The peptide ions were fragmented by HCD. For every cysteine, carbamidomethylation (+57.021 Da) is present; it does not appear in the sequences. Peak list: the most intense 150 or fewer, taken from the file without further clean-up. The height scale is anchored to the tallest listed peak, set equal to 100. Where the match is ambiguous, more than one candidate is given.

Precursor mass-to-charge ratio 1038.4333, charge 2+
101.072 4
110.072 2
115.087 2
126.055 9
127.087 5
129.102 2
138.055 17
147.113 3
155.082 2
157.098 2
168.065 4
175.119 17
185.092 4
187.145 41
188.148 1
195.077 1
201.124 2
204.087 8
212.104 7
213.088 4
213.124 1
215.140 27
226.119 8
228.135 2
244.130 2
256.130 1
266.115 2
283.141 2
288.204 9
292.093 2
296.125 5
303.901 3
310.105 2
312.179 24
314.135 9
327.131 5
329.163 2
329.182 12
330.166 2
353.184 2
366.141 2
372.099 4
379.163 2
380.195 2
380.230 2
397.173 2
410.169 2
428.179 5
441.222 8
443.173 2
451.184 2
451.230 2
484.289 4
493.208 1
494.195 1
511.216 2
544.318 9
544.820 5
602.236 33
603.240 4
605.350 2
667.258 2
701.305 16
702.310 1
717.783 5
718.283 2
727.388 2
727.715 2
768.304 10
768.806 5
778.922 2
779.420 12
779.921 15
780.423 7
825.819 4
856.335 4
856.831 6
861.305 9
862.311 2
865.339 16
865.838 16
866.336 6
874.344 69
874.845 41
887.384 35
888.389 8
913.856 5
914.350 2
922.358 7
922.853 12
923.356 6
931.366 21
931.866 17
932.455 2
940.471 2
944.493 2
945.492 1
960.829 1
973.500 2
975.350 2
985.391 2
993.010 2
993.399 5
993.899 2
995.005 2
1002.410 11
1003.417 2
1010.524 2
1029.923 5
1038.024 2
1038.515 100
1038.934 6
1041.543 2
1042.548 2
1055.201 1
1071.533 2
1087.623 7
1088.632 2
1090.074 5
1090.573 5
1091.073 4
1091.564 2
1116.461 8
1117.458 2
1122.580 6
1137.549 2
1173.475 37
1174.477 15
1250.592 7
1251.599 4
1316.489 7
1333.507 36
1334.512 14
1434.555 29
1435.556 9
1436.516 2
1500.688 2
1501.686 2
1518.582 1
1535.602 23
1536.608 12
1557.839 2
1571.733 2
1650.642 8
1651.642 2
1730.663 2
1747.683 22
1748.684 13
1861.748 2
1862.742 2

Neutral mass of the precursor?
In daltons, 2074.852, from (m/z − 1.00728) × 2.

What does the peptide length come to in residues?
Residues: 17.

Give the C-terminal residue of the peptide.
R = arginine.

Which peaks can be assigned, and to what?
y1 (175.12) | y2 (312.18) | y3 (441.22) | y8 (1116.46) | y9 (1173.48) | y10 (1333.51) | y10++ (667.26) | y11 (1434.56) | y11++ (717.78) | y12 (1535.60) | y12++ (768.30) | y13 (1650.64) | y13++ (825.82) | y14 (1747.68) | y14++ (874.34) | y15++ (931.37) | b2 (215.14) | b3 (329.18) | y10-NH3 (1316.49) | y12-NH3 (1518.58) | y14-NH3 (1730.66) | y14-H2O++ (865.34) | y15-H2O++ (922.36) | y15-NH3++ (922.85) | a2 (187.15) | precursor-NH3++ (1029.92) | internal-PD-CO (185.09) | internal-NP (212.10) | internal-PD (213.09) | internal-IN (228.14) | internal-PDT-H2O (296.13) | internal-PDT (314.14) | internal-NPD (327.13) | internal-NPDT (428.18) | Imm-H (110.07) | a2 isotope (188.15) | y11++ isotope (718.28) | y12++ isotope (768.81) | y14-H2O++ isotope (865.84) | y14-H2O++ 2nd isotope (866.34) | y14++ isotope (874.85) | y15-NH3++ isotope (923.36) | y15++ isotope (931.87) | y8 isotope (1117.46) | y9 isotope (1174.48) | y10 isotope (1334.51) | y11 isotope (1435.56) | y12 isotope (1536.61) | y13 isotope (1651.64) | y14 isotope (1748.68)

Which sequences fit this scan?
#1 TINPDTTCGN[Deamidated]DWVCEHR	99%

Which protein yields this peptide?
Pancreatic alpha-amylase (AMY2A, P04746), residues 386 to 402; it is shared, with other genes numbering 4.